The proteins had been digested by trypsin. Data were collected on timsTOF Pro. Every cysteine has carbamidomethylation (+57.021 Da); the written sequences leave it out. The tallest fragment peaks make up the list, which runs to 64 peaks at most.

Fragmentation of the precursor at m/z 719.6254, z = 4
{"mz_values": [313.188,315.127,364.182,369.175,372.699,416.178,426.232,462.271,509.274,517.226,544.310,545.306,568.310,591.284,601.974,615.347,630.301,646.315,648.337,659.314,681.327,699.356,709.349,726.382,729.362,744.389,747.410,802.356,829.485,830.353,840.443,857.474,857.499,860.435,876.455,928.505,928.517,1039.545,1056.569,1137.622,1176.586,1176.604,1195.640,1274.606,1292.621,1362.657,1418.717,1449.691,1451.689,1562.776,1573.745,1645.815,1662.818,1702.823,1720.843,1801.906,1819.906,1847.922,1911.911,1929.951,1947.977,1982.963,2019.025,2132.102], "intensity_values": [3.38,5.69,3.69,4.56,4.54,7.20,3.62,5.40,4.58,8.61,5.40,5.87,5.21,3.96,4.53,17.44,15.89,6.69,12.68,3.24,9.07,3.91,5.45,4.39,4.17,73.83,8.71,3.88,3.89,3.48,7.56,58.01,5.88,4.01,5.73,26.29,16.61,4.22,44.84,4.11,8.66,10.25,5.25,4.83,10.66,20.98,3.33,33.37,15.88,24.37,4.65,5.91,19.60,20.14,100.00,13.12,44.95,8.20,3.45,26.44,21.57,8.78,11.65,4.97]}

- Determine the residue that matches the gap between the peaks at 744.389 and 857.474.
  They sit 113.085 apart, and that matches leucine or isoleucine (L/I) (residue mass 113.084).

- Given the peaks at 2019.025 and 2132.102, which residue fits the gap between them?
  The match is leucine or isoleucine (L/I): gap 113.077, residue mass 113.084.

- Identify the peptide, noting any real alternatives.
  KVTTNAEIAQVGTISAN[Deamidated]GDKEVGEMIAK, near certain

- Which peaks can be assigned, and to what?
  1720.843: y17
744.389: b7
857.474: b8
1819.906: y18
1056.569: b10
1449.691: y14
1929.951: y19-H2O
928.505: b9
1562.776: y15
1947.977: y19
1362.657: y13
1702.823: y17-H2O
615.347: b6
1801.906: y18-H2O
648.337: y6
2019.025: y20
747.410: y7
1176.586: y11
840.443: b8-NH3
416.178: int TNAE
646.315: y12(2+)
1645.815: y16-H2O
876.455: y8
462.271: y4
544.310: b5
1195.640: b12-NH3
2132.102: y21
1274.606: y12-NH3
372.699: b7(2+)
726.382: b7-H2O
1039.545: b10-NH3
1137.622: b11-H2O
364.182: b7-NH3(2+)
313.188: int IAQ

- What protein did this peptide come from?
  Chaperonin GroEL (groEL, B8H163), residues 137 to 164.

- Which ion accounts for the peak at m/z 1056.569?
  mz=1056.569; ion=b10; description=the first 10 residues (KVTTNAEIAQ), charge 1+